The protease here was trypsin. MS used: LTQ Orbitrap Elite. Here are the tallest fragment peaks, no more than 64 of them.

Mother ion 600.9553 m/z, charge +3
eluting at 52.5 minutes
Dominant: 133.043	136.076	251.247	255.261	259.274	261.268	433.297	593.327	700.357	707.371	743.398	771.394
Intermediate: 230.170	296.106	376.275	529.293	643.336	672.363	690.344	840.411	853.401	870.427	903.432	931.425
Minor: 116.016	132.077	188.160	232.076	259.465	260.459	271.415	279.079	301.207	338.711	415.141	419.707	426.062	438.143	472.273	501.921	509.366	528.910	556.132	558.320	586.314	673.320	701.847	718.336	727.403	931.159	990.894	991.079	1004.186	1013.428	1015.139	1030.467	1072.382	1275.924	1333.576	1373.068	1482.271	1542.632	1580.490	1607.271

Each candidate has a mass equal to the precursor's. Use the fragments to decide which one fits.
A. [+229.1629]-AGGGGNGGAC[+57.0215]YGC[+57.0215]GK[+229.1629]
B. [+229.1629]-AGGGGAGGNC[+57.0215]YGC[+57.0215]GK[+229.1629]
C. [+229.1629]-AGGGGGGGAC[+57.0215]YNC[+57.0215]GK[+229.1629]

Answer: C

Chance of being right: 0.99
Ion assignments: 133.043 = immonium C(cam), 136.076 = immonium Y, 230.170 = intact tag, 232.076 = int AC[+57.0215], 301.207 = b1, 376.275 = y1, 433.297 = y2, 438.143 = int C[+57.0215]YN, 472.273 = b4, 529.293 = b5, 558.320 = a6, 586.314 = b6, 593.327 = y3, 643.336 = b7, 672.363 = a8, 690.344 = y4-17, 700.357 = b8, 707.371 = y4, 743.398 = a9, 771.394 = b9, 853.401 = y5-17, 870.427 = y5, 903.432 = a10, 931.425 = b10, 1013.428 = y6-17, 1030.467 = y6